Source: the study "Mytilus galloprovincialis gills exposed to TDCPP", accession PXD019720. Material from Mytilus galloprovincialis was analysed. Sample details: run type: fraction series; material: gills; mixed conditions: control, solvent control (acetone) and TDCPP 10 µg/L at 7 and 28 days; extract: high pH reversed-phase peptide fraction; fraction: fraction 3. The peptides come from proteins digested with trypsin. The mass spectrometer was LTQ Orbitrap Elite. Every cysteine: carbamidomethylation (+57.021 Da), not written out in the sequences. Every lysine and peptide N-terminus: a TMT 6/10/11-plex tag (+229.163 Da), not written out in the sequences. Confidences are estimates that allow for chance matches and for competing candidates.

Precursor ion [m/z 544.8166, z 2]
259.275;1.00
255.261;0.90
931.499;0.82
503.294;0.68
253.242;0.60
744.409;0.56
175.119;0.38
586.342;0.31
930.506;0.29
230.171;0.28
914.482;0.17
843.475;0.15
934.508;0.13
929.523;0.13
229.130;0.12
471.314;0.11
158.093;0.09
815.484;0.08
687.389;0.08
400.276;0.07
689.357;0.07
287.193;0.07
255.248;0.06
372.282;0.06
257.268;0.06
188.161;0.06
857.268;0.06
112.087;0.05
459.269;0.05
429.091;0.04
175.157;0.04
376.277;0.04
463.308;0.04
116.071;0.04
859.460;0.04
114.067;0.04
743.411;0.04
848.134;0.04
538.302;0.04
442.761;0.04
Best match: GIADTGVAR - 99%
Mods: only the fixed ones
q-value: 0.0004
Stretches of unproven order: none
Fragment assignments:
259.275;1.00 = unassigned
255.261;0.90 = unassigned
931.499;0.82 = unassigned
503.294;0.68 = y5
253.242;0.60 = unassigned
744.409;0.56 = b6
175.119;0.38 = y1
586.342;0.31 = b4
930.506;0.29 = unassigned
230.171;0.28 = intact tag
914.482;0.17 = unassigned
843.475;0.15 = b7
934.508;0.13 = unassigned
929.523;0.13 = unassigned
229.130;0.12 = y2-NH3
471.314;0.11 = b3
158.093;0.09 = y1-NH3
815.484;0.08 = a7
687.389;0.08 = b5
400.276;0.07 = b2
689.357;0.07 = y7
287.193;0.07 = b1
255.248;0.06 = unassigned
372.282;0.06 = a2
257.268;0.06 = unassigned
188.161;0.06 = unassigned
857.268;0.06 = unassigned
112.087;0.05 = immonium R-NH3
459.269;0.05 = unassigned
429.091;0.04 = unassigned
175.157;0.04 = unassigned
376.277;0.04 = unassigned
463.308;0.04 = unassigned
116.071;0.04 = unassigned
859.460;0.04 = unassigned
114.067;0.04 = unassigned
743.411;0.04 = unassigned
848.134;0.04 = unassigned
538.302;0.04 = unassigned
442.761;0.04 = unassigned